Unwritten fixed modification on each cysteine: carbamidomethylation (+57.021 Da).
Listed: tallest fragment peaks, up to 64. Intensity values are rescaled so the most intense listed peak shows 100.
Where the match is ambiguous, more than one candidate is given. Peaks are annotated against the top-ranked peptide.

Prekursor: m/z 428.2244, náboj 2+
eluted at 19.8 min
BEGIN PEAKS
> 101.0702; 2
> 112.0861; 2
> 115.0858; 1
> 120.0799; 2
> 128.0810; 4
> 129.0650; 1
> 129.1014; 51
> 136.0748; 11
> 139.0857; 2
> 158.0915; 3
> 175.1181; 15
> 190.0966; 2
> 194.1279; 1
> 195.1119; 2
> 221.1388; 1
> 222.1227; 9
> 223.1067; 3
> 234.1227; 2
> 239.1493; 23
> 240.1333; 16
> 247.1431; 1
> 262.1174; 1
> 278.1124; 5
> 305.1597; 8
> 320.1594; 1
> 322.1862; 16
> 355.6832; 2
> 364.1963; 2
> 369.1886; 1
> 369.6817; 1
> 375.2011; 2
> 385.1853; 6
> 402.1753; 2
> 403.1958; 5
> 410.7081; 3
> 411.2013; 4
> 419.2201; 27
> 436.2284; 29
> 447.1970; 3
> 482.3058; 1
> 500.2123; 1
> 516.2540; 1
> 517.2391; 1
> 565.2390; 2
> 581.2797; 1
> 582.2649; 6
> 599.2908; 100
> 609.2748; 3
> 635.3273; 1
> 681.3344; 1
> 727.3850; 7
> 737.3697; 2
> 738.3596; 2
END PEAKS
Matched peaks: 175.12 -> y1 | 322.19 -> y2 | 436.23 -> y3 | 599.29 -> y4 | 727.39 -> y5 | 364.20 -> y5 2+ | 129.07 -> b2 | 681.33 -> b6 | 158.09 -> y1-NH3 | 305.16 -> y2-NH3 | 581.28 -> y4-H2O | 582.26 -> y4-NH3 | 355.68 -> y5-NH3 2+ | 239.15 -> b3-H2O | 240.13 -> b3-NH3 | 403.20 -> b4-NH3 | 516.25 -> b5-H2O | 517.24 -> b5-NH3 | 101.07 -> a2 | 419.22 -> parent-H2O 2+ | 234.12 -> NF-CO internal | 262.12 -> NF internal | 278.11 -> YN internal | 112.09 -> imm. R-NH3 | 120.08 -> imm. F | 136.07 -> imm. Y
Proposed peptides:
* AGKYNFR: likely

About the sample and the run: Organism(s): Flavobacterium johnsoniae UW101. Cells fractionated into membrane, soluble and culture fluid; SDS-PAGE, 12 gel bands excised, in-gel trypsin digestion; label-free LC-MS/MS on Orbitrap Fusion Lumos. Recorded for this sample: strain: UW101; material: soluble fraction; extract: SDS-PAGE gel bands, trypsin digest. Digestion: trypsin. Source instrument: Orbitrap Fusion Lumos.